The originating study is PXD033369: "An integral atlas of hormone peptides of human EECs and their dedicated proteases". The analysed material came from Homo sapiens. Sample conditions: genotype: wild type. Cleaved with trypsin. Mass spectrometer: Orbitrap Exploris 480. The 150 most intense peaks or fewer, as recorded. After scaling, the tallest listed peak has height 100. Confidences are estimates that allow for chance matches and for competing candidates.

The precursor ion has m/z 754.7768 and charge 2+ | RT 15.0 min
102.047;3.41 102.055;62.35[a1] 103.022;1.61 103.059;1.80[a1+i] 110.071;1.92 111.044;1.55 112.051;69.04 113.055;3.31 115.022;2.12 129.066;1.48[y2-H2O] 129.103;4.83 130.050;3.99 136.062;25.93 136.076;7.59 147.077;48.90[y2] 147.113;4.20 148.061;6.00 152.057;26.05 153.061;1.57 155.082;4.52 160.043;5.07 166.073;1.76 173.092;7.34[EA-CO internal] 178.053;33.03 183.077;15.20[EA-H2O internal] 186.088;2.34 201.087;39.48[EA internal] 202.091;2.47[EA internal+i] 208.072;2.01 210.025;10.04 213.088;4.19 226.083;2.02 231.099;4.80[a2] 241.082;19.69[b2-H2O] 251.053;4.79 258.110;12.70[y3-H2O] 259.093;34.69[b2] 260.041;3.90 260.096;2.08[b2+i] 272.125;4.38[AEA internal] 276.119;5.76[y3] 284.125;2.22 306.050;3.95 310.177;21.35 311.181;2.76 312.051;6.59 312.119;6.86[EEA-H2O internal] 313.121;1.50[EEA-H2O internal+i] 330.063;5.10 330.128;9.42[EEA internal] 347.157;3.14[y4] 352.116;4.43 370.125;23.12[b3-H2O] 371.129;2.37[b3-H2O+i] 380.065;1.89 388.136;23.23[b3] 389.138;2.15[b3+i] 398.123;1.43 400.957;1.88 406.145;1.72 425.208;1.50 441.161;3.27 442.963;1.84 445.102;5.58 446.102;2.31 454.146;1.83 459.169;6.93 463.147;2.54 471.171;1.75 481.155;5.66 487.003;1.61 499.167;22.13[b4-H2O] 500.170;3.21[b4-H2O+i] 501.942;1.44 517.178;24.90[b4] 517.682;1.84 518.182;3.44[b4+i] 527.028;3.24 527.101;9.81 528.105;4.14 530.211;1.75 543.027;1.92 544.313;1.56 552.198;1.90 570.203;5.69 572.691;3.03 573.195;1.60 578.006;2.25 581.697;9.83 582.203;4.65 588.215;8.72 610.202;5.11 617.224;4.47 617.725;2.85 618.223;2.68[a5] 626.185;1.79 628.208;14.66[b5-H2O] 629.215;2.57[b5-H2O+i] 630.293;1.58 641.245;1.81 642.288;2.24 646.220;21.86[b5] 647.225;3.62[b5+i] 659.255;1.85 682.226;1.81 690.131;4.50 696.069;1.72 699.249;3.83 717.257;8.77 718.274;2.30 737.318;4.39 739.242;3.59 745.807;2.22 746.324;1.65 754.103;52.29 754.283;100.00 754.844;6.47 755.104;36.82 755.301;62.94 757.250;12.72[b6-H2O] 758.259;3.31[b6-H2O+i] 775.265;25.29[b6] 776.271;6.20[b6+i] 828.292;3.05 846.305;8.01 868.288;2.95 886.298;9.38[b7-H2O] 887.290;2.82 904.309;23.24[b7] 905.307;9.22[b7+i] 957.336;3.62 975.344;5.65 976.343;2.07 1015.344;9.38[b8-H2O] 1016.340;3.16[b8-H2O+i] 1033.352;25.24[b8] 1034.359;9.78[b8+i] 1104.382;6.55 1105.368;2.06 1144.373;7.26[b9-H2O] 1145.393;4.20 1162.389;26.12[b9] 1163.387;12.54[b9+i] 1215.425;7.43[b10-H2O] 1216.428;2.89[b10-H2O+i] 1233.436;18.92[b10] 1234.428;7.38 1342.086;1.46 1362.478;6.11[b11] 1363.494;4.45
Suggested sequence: EEEEEEEEEAEAG
Assignment confidence: secure
Competing matches: none
Modifications: none
Chemical formula: C58H85N13O34
Calculated mass: 1507.5322 Da
Share of listed intensity explained: 46%
Backbone bonds with an ion: 10 of 12
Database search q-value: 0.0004
Protein match: Chromogranin-A (CHGA, P10645)
Location: 228-240
Protein's organism: Homo sapiens
Neutral mass: 1507.539 Da
Residues the ladder does not order: A12-G13